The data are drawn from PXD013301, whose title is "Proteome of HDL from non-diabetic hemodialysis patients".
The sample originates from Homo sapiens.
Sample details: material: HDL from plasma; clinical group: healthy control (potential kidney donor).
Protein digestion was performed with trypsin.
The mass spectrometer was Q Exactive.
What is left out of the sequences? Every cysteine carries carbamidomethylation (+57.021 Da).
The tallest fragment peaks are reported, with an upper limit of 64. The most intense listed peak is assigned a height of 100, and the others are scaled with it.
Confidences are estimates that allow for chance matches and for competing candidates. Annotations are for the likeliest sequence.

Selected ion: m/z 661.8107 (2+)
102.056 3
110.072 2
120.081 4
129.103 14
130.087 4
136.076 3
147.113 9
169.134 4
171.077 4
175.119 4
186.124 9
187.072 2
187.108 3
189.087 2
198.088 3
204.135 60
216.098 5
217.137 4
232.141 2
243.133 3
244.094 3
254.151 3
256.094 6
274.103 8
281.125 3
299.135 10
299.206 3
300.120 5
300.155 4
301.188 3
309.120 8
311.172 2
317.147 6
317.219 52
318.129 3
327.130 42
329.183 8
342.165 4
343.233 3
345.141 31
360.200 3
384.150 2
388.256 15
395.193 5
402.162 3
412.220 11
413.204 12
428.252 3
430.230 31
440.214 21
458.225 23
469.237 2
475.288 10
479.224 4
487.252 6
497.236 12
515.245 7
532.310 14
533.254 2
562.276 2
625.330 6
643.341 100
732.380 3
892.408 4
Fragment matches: 175.119 (y1), 232.141 (y2), 360.200 (y3), 562.276 (y4), 732.380 (y6), 892.408 (y7), 189.087 (b2), 318.129 (b3), 171.077 (b2-H2O), 300.120 (b3-H2O), 413.204 (b4-H2O), 102.056 (immonium E)
Leading candidate: STELCGLW(ox)QGR
Estimated probability: 40%
Alternatives: none
Neutral mass: 1321.607 Da